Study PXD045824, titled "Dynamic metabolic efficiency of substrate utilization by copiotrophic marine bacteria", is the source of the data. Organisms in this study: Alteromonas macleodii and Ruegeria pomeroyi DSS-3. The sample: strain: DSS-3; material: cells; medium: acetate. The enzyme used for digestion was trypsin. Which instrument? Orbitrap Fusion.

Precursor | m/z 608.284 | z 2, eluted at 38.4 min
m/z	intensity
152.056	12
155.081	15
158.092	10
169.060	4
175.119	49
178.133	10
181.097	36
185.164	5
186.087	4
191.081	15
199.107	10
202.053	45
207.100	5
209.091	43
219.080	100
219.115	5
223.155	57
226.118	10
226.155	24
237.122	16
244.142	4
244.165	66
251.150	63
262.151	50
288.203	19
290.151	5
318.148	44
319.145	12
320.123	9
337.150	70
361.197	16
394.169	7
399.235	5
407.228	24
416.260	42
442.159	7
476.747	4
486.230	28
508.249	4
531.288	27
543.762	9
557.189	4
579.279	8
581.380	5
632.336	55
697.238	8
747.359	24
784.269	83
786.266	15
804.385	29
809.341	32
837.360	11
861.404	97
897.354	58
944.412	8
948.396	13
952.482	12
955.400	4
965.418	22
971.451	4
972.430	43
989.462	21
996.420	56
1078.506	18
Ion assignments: 223.155 a2 | 226.155 y2-18 | 244.165 y2 | 251.150 b2 | 361.197 b3-18 | 407.228 y3 | 508.249 b4 | 579.279 y5 | 809.341 b7 | 837.360 y7 | 948.396 y8-17 | 965.418 y8 | 1078.506 y9
Peptide candidates:
1. HLQEEGDYPK [very likely, 95%]
Explained intensity: 22% | Source protein: CobN (SPO2863, Q5LPI5) | Position in protein: 760-769 | Precursor neutral mass: 1214.553 Da
Probably mixed in: EPQGGDTDQLR [z=2] - 175.119 y1 | 288.203 y2 | 416.260 y3 | 531.288 y4 | 632.336 y5 | 747.359 y6 | 804.385 y7 | 861.404 y8 | 989.462 y9